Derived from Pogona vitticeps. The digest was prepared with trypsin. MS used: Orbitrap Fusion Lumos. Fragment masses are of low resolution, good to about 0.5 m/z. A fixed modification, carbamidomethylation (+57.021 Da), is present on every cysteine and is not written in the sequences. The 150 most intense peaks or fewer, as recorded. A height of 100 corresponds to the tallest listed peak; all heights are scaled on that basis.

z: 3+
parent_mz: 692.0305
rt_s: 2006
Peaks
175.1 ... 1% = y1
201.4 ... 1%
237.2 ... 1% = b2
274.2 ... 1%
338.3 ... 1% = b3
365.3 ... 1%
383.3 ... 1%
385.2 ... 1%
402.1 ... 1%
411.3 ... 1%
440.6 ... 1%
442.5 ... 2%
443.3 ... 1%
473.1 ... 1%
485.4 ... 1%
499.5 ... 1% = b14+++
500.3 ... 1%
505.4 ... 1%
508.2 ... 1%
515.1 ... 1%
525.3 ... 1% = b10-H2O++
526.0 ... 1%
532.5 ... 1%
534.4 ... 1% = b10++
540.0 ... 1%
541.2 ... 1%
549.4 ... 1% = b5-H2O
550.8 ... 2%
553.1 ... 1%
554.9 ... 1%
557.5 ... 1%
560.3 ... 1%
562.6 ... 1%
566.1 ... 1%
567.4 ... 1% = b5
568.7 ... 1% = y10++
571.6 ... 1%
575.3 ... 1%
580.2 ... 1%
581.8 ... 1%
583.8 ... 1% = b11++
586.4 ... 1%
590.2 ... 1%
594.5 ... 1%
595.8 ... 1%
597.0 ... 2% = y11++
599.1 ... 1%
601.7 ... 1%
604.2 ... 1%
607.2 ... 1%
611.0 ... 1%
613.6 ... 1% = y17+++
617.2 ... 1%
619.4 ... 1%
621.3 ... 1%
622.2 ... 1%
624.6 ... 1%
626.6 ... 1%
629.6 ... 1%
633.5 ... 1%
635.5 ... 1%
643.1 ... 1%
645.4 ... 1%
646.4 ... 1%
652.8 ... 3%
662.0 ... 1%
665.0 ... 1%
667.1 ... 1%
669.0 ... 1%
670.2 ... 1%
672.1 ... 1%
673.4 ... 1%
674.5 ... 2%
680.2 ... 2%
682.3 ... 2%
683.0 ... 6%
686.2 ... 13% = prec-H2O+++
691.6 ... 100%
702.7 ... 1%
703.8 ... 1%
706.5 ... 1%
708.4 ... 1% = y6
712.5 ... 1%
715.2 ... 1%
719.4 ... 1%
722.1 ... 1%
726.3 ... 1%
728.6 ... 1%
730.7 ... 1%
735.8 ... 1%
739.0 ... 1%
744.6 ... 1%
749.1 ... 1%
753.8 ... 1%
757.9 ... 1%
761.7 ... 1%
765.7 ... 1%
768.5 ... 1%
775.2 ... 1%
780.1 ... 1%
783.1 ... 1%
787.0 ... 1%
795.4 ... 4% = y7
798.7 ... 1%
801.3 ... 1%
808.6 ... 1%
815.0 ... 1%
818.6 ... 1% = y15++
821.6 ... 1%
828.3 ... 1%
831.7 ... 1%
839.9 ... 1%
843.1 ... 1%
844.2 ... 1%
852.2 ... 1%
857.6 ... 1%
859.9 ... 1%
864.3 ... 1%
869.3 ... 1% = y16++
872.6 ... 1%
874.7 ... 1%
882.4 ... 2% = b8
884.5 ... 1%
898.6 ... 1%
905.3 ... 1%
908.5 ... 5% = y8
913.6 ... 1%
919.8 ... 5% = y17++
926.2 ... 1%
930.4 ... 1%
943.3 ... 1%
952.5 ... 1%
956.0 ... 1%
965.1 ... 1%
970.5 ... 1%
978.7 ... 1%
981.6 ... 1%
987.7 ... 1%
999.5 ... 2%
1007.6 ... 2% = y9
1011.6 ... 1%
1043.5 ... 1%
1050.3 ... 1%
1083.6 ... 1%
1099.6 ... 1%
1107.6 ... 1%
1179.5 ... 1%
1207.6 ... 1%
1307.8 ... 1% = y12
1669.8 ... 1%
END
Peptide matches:
* VHTTKTVDGKVISETSESR, firm, 99%
Modified residues: none | Formula: C86H148N26O33 | Monoisotopic mass: 2073.0702 Da | Error: -0.3 ppm | Backbone bonds with an ion: 13 of 18 | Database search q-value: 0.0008 | Organism: Pogona vitticeps | Observed mass: 2073.070 Da | Residues the ladder does not order: V1-H2, T6-V7, T15-S18